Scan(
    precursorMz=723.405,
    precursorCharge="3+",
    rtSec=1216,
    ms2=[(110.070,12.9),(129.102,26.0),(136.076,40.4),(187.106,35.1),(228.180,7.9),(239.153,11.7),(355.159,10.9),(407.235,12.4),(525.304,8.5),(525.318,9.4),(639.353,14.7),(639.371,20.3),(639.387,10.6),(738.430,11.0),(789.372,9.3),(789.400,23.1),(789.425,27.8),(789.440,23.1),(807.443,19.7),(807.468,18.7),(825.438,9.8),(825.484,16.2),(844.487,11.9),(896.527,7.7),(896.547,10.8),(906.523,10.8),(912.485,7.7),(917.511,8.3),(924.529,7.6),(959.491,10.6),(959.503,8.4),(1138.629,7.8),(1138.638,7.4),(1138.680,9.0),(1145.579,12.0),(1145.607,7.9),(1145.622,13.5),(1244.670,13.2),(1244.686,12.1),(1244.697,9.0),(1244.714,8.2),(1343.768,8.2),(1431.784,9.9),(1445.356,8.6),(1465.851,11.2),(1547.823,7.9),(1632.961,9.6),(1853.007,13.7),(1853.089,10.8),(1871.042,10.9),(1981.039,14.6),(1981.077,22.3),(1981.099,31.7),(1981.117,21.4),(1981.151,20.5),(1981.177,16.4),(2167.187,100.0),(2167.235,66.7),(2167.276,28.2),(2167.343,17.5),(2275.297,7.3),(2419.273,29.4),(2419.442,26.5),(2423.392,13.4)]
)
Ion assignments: y2 +PA 187.106, y8 917.511, y10 +DL 1145.607, y11 +V 1244.670, y12 +V 1343.768, b5 525.318, b6 +N 639.353, b7 +V 738.430, b9 +SV 924.529, b11 +VD 1138.629, b2-NH3 239.153, b8-H2O 807.443, b9-H2O 906.523, a2 228.180, a9 896.527
Shortlist:
- RVPTANVSVVDLTCRLEKPA [90%]
Mods: none
Monoisotopic mass: 2167.1783 Da
Intensity explained: 17%
Bond coverage: 9 of 19
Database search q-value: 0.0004
Order not shown by the fragments: R1-A5, T13-K18, P19-A20

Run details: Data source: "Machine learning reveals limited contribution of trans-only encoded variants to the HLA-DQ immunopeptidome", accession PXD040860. The sample comes from Homo sapiens. Recorded for this sample: run type: fraction series; strain: IHW09060; material: HLA-homozygous B lymphoblastoid cells; medium: RPMI with 15% fetal bovine serum and sodium pyruvate; extract: HLA-DQ-bound peptides (SPVL3 antibody affinity eluate); fraction: RP-HPLC fraction 23. The experiment did not involve protease digestion of the sample. Source instrument: TripleTOF 5600.